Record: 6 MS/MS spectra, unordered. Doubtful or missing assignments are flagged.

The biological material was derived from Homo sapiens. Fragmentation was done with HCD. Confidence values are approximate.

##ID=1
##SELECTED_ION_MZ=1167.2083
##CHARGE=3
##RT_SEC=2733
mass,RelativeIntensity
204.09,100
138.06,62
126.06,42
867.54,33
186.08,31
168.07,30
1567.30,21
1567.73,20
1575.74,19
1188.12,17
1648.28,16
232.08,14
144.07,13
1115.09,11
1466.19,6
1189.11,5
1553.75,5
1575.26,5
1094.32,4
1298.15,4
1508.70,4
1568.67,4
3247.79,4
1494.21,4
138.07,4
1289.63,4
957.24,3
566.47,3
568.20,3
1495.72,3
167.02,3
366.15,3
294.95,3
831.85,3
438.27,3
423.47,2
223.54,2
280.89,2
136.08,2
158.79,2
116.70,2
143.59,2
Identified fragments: {"1567.73": "y12", "1575.26": "y24++", "1648.28": "b25++", "136.08": "imm(Y)"}
Leading candidate: [Carbamyl]-C[Carbamidomethyl]FLERMEDFQIYEKYC[Carbamidomethyl]QNKPRSESLW
Probability correct: 60%

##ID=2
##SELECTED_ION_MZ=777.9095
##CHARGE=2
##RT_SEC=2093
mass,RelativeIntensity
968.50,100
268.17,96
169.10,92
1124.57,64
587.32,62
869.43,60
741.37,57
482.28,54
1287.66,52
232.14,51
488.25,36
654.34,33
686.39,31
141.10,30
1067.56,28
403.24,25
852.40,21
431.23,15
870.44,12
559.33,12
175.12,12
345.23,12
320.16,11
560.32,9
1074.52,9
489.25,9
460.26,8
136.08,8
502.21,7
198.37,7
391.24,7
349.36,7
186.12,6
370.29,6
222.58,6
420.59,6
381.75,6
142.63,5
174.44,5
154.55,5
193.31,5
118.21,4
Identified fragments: {"175.12": "y1", "232.14": "y2", "345.23": "y3", "482.28": "y4", "654.34": "y6", "741.37": "y7", "869.43": "y8", "968.50": "y9", "1067.56": "y10", "1124.57": "y11", "1287.66": "y12", "169.10": "b2", "268.17": "b3", "431.23": "b4", "488.25": "b5", "587.32": "b6", "686.39": "b7", "852.40": "y8-NH3", "141.10": "a2", "403.24": "a4", "460.26": "a5", "559.33": "a6", "320.16": "int VYG", "136.08": "imm(Y)"}
Leading candidate: PAVYGVVQSGDHIGR
Probability correct: 99%
Calculated mass: 1553.7950 Da; Protein match: (E3-independent) E2 ubiquitin-conjugating enzyme (UBE2O, Q9C0C9)

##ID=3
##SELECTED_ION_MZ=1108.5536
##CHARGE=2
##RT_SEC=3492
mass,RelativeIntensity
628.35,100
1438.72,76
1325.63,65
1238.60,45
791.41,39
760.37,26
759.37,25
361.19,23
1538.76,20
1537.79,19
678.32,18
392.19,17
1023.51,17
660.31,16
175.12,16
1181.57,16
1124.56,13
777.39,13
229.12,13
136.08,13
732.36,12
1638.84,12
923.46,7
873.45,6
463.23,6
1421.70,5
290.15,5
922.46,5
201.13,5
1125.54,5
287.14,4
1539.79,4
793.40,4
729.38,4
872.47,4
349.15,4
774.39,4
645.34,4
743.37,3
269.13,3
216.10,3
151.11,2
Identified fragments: {"175.12": "y1", "290.15": "y2", "678.32": "y5", "1124.56": "y9", "1238.60": "y10", "1325.63": "y11", "1438.72": "y12", "1537.79": "y13", "1538.76": "b13", "660.31": "y5-H2O", "1421.70": "y12-NH3", "760.37": "b6-H2O", "873.45": "b7-H2O", "136.08": "imm(Y)"}
Leading candidate: [Carbamyl]-KTC[Carbamidomethyl]FVVLSNGILYQYPDR
Probability correct: 90%
Calculated mass: 2215.1096 Da; Protein match: Pleckstrin homology domain-containing family M member 2 (PLEKHM2, Q8IWE5)

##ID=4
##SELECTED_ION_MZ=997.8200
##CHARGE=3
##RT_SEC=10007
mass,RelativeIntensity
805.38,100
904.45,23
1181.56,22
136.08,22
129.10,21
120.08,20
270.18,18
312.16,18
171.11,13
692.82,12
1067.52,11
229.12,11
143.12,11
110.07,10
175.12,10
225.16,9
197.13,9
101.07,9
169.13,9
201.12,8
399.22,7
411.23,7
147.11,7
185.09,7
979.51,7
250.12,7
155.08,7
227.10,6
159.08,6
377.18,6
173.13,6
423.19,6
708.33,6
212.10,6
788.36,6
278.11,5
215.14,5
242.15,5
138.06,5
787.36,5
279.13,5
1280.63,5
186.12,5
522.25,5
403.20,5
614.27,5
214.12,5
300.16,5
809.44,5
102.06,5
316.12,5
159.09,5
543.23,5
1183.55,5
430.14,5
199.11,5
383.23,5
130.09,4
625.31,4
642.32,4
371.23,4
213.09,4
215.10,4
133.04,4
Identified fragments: {"279.13": "y2", "708.33": "y6", "805.38": "y7", "403.20": "y7++", "904.45": "y8", "1067.52": "y9", "1181.56": "y10", "1280.63": "y11", "171.11": "b2", "270.18": "b3", "399.22": "b4", "809.44": "b8", "788.36": "y7-NH3", "143.12": "a2", "371.23": "a4", "155.08": "int GP", "159.08": "int GT", "169.13": "int PV-CO", "173.13": "int TV-CO", "185.09": "int PS", "186.12": "int VN-CO", "197.13": "int PV", "199.11": "int EP-CO", "201.12": "int TV", "214.12": "int VN", "215.10": "int VD", "227.10": "int EP", "229.12": "int VE", "250.12": "int NY-CO", "278.11": "int NY", "312.16": "int PVD", "377.18": "int VNY", "411.23": "int PVDV", "101.07": "imm(Q)", "102.06": "imm(E)", "136.08": "imm(Y)"}
Leading candidate: GLVEPVDVVDNADGTQTVNYVPSREGPY via the M+1 peak
Probability correct: 90%
Calculated mass: 2989.4305 Da; Protein match: Filamin-A (FLNA, P21333)

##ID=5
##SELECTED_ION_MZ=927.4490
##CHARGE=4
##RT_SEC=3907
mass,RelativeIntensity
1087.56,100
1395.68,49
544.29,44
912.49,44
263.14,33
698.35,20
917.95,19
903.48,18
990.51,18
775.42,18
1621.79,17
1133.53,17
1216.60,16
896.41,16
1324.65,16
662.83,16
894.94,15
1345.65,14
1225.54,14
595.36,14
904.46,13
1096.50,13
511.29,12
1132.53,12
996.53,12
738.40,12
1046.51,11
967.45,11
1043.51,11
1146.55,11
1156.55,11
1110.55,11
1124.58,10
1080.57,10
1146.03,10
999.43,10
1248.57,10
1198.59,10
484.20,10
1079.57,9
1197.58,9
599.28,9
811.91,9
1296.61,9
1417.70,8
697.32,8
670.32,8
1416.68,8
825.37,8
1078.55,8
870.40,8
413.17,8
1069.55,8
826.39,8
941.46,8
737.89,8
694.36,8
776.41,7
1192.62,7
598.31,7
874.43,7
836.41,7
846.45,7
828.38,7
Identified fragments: {"775.42": "y7", "846.45": "y8", "903.48": "y9", "990.51": "y10", "1087.56": "y11", "544.29": "y11++", "1216.60": "y12", "1345.65": "y13", "1416.68": "y14", "1043.51": "y22++", "1156.55": "y24++", "595.36": "b5", "912.49": "b8", "1124.58": "b10", "598.31": "b11++", "1324.65": "b12", "662.83": "b12++", "1395.68": "b13", "698.35": "b13++", "1621.79": "b15", "1046.51": "b21++", "1110.55": "b22++", "1146.03": "b23++", "1069.55": "y11-H2O", "1198.59": "y12-H2O", "894.94": "b17-NH3++", "413.17": "int PDAE", "484.20": "int PDAEA", "1417.70": "y14 iso1"}
Leading candidate: VERPLPGYPDAEAPEPSSAGAQAAEEPSGAGSEELIK
Probability correct: 90%
Calculated mass: 3705.7646 Da; Protein match: Caveolae-associated protein 1 (CAVIN1, Q6NZI2)

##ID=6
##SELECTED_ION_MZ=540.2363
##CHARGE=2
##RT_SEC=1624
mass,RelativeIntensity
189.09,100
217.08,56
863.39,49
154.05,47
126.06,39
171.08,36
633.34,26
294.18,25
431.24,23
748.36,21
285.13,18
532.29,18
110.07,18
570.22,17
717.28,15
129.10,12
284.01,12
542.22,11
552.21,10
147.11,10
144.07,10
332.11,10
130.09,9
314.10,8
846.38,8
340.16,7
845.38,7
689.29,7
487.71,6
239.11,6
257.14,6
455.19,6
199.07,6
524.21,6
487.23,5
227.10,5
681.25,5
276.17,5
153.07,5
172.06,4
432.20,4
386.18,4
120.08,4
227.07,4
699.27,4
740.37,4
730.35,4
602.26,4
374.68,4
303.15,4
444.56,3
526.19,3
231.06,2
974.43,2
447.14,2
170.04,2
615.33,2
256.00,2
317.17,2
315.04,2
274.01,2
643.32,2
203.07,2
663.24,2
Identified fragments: {"147.11": "y1", "294.18": "y2", "431.24": "y3", "532.29": "y4", "633.34": "y5", "317.17": "y5++", "748.36": "y6", "374.68": "y6++", "863.39": "y7", "432.20": "y7++", "217.08": "b2", "332.11": "b3", "447.14": "b4", "129.10": "y1-H2O", "130.09": "y1-NH3", "276.17": "y2-H2O", "615.33": "y5-H2O", "730.35": "y6-H2O", "845.38": "y7-H2O", "974.43": "y8-H2O", "487.71": "y8-H2O++", "199.07": "b2-H2O", "314.10": "b3-H2O", "189.09": "a2", "203.07": "int DD-CO", "231.06": "int DD", "239.11": "int TH", "257.14": "int HF-CO", "285.13": "int HF", "340.16": "int TTH", "386.18": "int THF", "455.19": "int DTTH", "487.23": "int TTHF", "110.07": "imm(H)", "120.08": "imm(F)", "846.38": "y7-H2O iso1"}
Leading candidate: SEDDTTHFK
Probability correct: 99%
Calculated mass: 1078.4567 Da; Protein match: Dynein axonemal heavy chain 14 (DNAH14, Q0VDD8)